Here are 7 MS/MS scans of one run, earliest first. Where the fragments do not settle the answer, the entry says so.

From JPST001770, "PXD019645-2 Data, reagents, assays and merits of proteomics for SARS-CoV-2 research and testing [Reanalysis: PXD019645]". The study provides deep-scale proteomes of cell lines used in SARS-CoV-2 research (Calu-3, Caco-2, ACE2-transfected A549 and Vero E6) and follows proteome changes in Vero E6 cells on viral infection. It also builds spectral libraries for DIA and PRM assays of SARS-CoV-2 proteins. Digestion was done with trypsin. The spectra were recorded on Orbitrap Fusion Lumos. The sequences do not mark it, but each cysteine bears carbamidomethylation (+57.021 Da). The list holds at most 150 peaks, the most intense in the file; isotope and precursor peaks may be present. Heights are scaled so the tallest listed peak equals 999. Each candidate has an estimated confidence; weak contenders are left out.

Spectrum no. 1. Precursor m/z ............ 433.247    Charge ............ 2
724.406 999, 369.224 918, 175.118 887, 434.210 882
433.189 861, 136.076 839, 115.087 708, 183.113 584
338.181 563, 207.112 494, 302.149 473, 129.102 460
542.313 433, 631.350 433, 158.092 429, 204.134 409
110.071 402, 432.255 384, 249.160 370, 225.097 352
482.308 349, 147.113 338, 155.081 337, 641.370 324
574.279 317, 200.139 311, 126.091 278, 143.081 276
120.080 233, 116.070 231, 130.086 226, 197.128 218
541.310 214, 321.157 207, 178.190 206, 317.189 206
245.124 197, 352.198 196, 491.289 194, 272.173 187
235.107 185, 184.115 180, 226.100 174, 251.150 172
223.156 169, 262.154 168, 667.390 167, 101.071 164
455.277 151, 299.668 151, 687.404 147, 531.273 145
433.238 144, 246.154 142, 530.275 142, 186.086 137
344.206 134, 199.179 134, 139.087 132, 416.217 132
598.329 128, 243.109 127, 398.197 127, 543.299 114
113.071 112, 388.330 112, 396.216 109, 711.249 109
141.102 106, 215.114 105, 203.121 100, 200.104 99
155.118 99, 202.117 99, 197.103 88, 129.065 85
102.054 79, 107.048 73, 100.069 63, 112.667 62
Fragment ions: none made
Putative peptide: not identified

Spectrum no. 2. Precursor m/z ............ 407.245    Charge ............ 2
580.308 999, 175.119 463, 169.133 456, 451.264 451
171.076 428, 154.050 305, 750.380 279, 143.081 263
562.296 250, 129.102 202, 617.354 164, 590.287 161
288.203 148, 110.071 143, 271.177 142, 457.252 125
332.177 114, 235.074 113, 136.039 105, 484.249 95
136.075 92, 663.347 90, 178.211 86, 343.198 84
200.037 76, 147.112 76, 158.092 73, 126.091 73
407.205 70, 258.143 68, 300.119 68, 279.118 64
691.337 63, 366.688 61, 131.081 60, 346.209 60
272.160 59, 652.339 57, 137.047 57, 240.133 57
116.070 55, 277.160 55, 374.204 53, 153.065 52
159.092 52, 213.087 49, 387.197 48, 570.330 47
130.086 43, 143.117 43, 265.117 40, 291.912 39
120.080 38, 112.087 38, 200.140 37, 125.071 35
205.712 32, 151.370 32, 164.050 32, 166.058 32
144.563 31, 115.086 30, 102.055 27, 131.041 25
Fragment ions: none made
Putative peptide: no reliable match

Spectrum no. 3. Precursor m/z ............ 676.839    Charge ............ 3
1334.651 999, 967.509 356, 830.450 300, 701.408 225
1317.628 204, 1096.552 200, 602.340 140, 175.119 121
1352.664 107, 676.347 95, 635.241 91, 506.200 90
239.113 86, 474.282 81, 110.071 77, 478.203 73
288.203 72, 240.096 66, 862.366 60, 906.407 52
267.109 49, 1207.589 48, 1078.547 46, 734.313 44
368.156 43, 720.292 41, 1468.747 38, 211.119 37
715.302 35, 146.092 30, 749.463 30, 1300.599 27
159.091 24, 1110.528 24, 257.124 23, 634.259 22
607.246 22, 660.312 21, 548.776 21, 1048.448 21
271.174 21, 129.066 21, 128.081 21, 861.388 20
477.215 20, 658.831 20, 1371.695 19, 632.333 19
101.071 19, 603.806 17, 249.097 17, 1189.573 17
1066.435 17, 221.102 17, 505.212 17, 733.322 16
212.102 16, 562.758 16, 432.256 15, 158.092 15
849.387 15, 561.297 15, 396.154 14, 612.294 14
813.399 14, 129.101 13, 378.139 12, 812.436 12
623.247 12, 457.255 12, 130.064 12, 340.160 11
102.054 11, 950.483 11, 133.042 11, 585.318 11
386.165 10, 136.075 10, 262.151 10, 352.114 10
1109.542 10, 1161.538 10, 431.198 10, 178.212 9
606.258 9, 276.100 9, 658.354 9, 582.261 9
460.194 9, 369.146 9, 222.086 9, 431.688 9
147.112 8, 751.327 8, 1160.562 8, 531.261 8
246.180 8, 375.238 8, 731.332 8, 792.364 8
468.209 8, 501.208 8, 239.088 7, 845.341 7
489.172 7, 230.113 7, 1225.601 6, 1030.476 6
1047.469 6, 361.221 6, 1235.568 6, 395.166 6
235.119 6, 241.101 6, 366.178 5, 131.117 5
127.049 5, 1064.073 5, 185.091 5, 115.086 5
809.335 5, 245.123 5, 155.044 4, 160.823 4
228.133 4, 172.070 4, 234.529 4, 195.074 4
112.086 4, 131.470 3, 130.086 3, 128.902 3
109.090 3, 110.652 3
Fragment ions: none made
Putative peptide: unknown
Part of the spectrum fits: QQEHEVQWLR/2 at m/z 676.84, with y1 175.119, b2 257.124, y2 288.203, b3 386.165, y3 474.282, y4 602.340, y5 701.408, y6 830.450, y7 967.509, y8 1096.552

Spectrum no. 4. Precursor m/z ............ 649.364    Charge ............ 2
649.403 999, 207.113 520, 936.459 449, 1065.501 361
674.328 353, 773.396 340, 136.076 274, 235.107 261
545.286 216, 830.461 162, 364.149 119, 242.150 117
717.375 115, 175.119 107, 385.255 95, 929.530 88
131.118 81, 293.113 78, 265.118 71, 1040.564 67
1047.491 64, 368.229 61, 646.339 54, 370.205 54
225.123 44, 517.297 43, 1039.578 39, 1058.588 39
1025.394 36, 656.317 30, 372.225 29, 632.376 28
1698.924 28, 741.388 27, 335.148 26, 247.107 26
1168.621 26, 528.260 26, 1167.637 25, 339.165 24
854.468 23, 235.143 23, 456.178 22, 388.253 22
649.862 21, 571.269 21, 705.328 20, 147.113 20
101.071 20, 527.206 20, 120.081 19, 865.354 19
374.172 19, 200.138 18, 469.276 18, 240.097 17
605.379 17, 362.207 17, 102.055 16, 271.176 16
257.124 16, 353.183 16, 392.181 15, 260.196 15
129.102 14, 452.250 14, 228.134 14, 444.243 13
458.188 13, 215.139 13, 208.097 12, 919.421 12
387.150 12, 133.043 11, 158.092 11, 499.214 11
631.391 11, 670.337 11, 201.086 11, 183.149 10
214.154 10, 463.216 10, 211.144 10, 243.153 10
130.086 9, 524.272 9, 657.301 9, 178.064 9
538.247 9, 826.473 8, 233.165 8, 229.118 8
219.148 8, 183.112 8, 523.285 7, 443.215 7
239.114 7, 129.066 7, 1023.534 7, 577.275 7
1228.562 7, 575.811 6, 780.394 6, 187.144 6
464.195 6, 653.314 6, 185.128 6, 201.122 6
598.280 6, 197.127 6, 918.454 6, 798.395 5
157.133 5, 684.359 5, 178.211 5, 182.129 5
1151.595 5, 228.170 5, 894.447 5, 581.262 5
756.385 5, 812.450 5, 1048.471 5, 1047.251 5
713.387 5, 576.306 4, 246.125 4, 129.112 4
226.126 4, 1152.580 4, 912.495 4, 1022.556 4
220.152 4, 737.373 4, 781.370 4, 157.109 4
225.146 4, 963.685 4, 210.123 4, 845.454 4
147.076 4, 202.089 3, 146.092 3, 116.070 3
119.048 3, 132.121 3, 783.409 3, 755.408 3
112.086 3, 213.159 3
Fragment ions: none made
Putative peptide: unknown

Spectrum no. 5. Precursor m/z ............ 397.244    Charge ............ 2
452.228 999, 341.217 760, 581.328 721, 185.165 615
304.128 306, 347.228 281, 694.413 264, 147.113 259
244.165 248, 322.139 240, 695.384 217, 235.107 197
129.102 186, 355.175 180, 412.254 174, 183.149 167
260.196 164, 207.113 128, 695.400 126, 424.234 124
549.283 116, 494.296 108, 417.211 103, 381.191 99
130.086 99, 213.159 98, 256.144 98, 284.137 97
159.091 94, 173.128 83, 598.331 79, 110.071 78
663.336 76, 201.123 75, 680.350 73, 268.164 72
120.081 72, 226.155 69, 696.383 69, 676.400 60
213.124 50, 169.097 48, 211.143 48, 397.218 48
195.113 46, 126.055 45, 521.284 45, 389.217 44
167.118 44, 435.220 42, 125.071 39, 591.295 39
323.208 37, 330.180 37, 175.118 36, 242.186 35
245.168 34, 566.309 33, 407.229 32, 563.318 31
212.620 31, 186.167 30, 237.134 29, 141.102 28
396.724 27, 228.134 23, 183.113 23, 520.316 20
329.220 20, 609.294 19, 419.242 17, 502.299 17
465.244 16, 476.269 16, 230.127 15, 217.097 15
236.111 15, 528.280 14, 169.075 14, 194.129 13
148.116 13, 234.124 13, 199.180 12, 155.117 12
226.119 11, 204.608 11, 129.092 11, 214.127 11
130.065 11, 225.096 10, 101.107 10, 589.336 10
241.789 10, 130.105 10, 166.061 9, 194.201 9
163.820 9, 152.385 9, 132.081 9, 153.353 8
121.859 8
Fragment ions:
imm K: 101.107
imm F: 120.081
y1-H2O: 129.102
y1-NH3: 130.086
y1-H2O isotope: 130.105
y1: 147.113
y1 isotope: 148.116
a2: 185.165
a2 isotope: 186.167
b2: 213.159
y2-H2O: 242.186
y2: 260.196
int. SFS-H2O: 304.128
int. SFS: 322.139
y3-H2O: 329.220
y3: 347.228
int. LSFS: 435.220
y4: 494.296
y5-H2O: 563.318
y5: 581.328
y6-H2O: 676.400
y6: 694.413
Putative peptide: VLSFSLK
Conf.: 85%
Alternatives: VISFSLK - 10%
The sequence fits with Ile and with Leu.

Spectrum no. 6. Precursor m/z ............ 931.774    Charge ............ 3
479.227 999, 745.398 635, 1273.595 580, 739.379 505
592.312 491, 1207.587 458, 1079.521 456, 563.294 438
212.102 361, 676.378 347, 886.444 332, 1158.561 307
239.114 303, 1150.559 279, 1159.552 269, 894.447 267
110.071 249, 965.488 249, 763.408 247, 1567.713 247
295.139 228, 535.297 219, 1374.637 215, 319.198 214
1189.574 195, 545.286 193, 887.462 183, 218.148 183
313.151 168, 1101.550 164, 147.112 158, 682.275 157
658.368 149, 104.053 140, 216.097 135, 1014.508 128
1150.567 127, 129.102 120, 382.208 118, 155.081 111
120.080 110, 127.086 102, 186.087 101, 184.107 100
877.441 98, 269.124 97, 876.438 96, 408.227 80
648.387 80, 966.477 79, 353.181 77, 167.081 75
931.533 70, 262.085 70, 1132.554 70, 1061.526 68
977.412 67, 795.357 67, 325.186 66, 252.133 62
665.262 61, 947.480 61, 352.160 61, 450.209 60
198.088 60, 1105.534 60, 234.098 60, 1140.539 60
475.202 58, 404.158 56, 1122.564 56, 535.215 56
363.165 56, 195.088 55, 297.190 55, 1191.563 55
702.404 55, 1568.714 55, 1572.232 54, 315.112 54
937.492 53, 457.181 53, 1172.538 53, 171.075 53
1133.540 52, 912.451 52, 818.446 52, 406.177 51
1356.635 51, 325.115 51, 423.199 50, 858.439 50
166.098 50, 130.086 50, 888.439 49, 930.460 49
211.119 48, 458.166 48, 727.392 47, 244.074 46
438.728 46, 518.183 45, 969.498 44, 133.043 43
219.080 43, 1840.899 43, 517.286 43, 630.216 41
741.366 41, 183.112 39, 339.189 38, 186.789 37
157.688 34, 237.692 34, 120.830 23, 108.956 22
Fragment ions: none made
Putative peptide: unknown

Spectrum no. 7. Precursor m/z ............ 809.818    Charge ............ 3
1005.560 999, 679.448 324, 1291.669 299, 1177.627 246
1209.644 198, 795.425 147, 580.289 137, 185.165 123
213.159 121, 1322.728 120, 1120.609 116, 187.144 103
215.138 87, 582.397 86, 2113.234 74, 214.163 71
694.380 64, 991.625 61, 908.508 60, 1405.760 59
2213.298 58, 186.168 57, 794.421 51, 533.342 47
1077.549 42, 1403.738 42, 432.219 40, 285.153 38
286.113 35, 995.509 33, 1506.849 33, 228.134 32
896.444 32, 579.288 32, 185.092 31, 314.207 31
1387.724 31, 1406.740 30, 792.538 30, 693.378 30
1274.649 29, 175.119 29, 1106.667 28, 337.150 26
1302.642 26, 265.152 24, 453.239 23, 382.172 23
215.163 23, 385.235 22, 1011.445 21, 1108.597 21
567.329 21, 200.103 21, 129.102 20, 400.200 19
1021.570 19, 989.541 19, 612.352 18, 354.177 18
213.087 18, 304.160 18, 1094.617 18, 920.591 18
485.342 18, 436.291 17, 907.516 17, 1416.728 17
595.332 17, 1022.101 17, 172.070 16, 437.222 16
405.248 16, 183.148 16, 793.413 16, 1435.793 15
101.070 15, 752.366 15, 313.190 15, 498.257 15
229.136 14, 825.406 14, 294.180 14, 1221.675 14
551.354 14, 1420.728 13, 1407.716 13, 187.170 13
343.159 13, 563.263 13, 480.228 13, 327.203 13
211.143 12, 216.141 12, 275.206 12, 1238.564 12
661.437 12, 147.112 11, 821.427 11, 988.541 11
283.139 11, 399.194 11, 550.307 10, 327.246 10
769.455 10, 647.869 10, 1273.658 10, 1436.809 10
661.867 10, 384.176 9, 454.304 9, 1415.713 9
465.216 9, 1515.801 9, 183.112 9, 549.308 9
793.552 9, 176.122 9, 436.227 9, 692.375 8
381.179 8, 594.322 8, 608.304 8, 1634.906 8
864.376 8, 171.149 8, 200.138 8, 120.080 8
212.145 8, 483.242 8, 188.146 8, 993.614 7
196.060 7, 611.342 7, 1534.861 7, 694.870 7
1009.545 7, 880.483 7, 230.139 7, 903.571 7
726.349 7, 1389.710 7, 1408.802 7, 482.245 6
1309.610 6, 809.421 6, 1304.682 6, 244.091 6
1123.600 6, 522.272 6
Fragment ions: none made
Putative peptide: no confident match